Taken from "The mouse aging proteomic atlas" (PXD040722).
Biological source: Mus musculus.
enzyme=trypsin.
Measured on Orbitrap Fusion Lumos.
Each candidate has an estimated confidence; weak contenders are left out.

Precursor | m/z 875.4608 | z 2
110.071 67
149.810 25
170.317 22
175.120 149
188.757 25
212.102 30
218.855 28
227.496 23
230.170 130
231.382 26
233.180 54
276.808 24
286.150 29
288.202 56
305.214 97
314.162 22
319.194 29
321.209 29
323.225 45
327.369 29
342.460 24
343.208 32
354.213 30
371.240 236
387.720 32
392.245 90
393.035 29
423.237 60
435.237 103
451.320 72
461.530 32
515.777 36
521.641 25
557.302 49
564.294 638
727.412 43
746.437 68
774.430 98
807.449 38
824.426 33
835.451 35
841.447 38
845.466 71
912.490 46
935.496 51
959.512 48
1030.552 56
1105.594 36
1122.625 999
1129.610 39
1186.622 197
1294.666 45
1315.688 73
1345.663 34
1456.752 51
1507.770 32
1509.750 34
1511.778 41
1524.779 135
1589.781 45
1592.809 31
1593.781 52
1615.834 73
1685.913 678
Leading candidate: [TMTpro]-SGDPIANAVADM[Oxidation]LR [firm, 99%]
Elemental formula: C67[13C]7H125N19[15N]2O25S | Mass error: +1.1 ppm | Cleavages seen: 10 of 13 | Protein match: Tropomodulin-4 (Tmod4, Q9JLH8) | Protein's organism: Mus musculus | Measured neutral mass: 1748.907 Da
Ion assignments: 175.120 y1, 288.202 y2, 305.214 tag ion, 371.240 y3-CH4SO, 392.245 b1, 435.237 y3, 557.302 y5-CH4SO, 564.294 b3, 727.412 y7-CH4SO, 746.437 a5, 774.430 b5, 841.447 y8-CH4SO, 845.466 b6, 912.490 y9-CH4SO, 959.512 b7, 1030.552 b8, 1122.625 y11-CH4SO, 1129.610 b9, 1186.622 y11, 1294.666 y13-CH4SO, 1315.688 b11